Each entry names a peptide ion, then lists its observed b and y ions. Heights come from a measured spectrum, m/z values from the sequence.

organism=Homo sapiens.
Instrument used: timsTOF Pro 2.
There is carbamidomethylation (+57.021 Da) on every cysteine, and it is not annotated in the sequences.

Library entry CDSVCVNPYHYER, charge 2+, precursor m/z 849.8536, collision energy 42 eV
363.10:290(b3) 462.17:549(b4)
467.22:652(y3) 604.28:290(y4)
622.20:195(b5) 721.26:209(b6)
767.35:429(y5) 835.31:188(b7)
864.40:999(y6) 978.44:432(y7)
1077.51:230(y8) 1237.54:337(y9)
1336.61:166(y10) 1538.67:120(y12)

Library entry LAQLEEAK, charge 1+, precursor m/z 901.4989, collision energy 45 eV
476.24:926(y4) 555.31:460(b5)
589.32:460(y5) 684.36:875(b6)
717.38:474(y6) 755.39:999(b7)
788.41:525(y7)

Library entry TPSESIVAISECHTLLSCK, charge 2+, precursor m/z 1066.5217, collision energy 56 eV
394.18:822(y3) 415.18:999(b4)
502.21:781(b5) 507.26:548(y4)
615.30:902(b6) 620.34:572(y5)
714.37:669(b7) 721.39:500(y6)
785.40:266(b8) 858.45:306(y7)
898.49:508(b9) 985.52:926(b10)
1018.48:258(y8) 1147.52:685(y9)
1234.56:822(y10) 1347.64:822(y11)
1418.68:475(y12) 1517.75:218(y13)
1630.83:443(y14)

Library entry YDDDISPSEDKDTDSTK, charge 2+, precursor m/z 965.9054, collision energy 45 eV
335.19:640(y3) 394.12:540(b3)
509.15:607(b4) 551.27:683(y5)
622.24:201(b5) 794.39:311(y7)
893.35:397(b8) 909.42:741(y8)
1125.49:875(y10) 1222.54:999(y11)
1309.58:449(y12)

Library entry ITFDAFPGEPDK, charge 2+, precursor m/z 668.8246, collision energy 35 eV
359.19:444(y3) 477.23:999(b4)
545.26:912(y5) 642.31:801(y6)
789.38:299(y7) 860.41:290(y8)
975.44:294(y9) 1122.51:232(y10)
1223.56:193(y11)

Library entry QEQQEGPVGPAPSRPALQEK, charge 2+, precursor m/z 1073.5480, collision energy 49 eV
386.17:789(b3) 643.27:454(b5)
700.29:433(b6) 841.49:999(y7)
896.41:398(b8) 953.43:922(b9)
1025.57:622(y9) 1193.66:664(y11)